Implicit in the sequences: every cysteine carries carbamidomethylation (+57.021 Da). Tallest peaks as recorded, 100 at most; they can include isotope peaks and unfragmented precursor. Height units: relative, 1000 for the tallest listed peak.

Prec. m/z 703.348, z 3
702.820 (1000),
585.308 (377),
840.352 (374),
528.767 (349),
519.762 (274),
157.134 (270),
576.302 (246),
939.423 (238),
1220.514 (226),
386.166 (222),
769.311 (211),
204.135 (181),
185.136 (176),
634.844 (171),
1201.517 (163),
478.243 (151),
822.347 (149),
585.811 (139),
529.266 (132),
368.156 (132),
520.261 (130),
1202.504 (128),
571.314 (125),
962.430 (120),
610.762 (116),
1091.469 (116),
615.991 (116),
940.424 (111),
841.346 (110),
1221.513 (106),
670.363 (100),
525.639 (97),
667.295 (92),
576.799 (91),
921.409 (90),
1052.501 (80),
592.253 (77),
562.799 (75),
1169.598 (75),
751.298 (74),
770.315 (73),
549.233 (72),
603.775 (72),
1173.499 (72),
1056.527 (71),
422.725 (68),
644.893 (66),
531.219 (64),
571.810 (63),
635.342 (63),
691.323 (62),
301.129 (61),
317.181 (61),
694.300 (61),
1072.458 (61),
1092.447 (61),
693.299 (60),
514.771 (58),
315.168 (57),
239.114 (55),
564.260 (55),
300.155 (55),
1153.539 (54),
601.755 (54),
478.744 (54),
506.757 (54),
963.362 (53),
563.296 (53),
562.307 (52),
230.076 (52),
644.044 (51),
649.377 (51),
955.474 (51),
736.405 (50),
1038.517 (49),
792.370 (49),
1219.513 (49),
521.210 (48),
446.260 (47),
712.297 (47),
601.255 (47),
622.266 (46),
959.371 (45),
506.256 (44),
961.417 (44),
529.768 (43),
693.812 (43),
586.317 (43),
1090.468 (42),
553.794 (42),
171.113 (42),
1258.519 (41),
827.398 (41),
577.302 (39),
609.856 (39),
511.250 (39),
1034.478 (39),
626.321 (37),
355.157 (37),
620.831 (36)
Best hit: KPRPTSCQTLVAGYYHTE
Estimated confidence: firm
Modifications: only the fixed ones
Calculated mass: 2107.0157 Da
Bond coverage: 8 of 17
Protein: Mucin-2 (Muc2, Q80Z19)
Neutral mass: 2107.022 Da
Annotated peaks: 171.113 is internal VA | 239.114 is internal HT | 301.129 is internal YH | 368.156 is y3-18 | 386.166 is y3 | 478.243 is b8^2 | 478.744 is b8^2 isotope | 519.762 is b9-18^2 | 520.261 is b9-18^2 isotope | 528.767 is b9^2 | 529.266 is b9^2 isotope | 529.768 is b9^2 2nd isotope | 531.219 is y4-18 | 549.233 is y4 | 576.302 is b10-18^2 | 576.799 is b10-18^2 isotope | 577.302 is b10-18^2 2nd isotope | 585.308 is b10^2 | 585.811 is b10^2 isotope | 586.317 is b10^2 2nd isotope | 626.321 is b11-17^2 | 634.844 is b11^2 | 635.342 is b11^2 isotope | 649.377 is b6-18 | 670.363 is b12^2 | 712.297 is y5 | 751.298 is y6-18 | 769.311 is y6 | 770.315 is y6 isotope | 822.347 is y7-18 | 840.352 is y7 | 921.409 is y8-18 | 939.423 is y8 | 940.424 is y8 isotope | 955.474 is b8 | 1034.478 is y9-18 | 1038.517 is b9-18 | 1052.501 is y9 | 1056.527 is b9 | 1153.539 is y10 | 1169.598 is b10

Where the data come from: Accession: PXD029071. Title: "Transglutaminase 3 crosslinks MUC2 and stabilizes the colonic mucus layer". Material from Mus musculus was analysed. Sample conditions: strain: C57BL/6N; material: colonic mucus, MUC2 gel band; genotype: wild type. Protease for the digest: trypsin. The instrument in this experiment was Q Exactive HF.